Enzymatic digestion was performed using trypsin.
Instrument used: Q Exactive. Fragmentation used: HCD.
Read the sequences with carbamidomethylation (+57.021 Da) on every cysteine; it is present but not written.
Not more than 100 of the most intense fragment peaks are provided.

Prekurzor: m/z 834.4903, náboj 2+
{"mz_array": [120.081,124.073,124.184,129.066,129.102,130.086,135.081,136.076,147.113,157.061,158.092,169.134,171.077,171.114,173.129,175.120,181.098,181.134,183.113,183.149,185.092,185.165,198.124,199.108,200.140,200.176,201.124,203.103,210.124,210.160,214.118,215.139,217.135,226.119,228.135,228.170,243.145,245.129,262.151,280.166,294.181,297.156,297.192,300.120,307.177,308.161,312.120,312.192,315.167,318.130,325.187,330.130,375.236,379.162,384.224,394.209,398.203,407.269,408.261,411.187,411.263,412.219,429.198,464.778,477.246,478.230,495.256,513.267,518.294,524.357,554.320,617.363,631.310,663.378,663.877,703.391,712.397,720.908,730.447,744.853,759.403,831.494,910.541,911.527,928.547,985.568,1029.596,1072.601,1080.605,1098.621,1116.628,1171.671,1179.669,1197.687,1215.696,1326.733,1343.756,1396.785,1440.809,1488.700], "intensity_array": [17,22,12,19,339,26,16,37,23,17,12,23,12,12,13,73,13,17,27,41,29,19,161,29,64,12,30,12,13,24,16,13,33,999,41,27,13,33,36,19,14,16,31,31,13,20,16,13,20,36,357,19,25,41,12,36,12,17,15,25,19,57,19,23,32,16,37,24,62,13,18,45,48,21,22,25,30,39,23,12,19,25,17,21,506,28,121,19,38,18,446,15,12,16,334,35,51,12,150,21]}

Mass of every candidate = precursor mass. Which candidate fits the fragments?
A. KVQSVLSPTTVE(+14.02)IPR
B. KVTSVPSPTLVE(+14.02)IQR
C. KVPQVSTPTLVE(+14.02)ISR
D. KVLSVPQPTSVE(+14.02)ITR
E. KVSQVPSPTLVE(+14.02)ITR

Select C (KVPQVSTPTLVE(+14.02)ISR).

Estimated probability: 90%
Labelled peaks:
- y1-NH3+, 158.092
- y1+, 175.120
- a2+, 200.176
- b2-H2O+, 210.160
- b2+, 228.170
- y2+, 262.151
- int(PTL-H2O), 294.181
- int(QVS-H2O), 297.156
- int(PTL), 312.192
- int(QVS), 315.167
- int(VPQ), 325.187
- y3+, 375.236
- int(PTLV), 411.263
- int(PQVS), 412.219
- y8++, 464.778
- int(PQVST), 513.267
- y4+, 518.294
- int(PTLVE(+14.02)), 554.320
- y5+, 617.363
- y12-H2O++, 663.378
- y12-H2O++ M+1, 663.877
- y13-NH3++, 712.397
- y13++, 720.908
- y6+, 730.447
- y7+, 831.494
- y8-H2O+, 910.541
- y8-NH3+, 911.527
- y8+, 928.547
- y9+, 1029.596
- y10-H2O+, 1098.621
- y10+, 1116.628
- y11-H2O+, 1197.687
- y11+, 1215.696
- y12-NH3+, 1326.733
- y12+, 1343.756
- y13+, 1440.809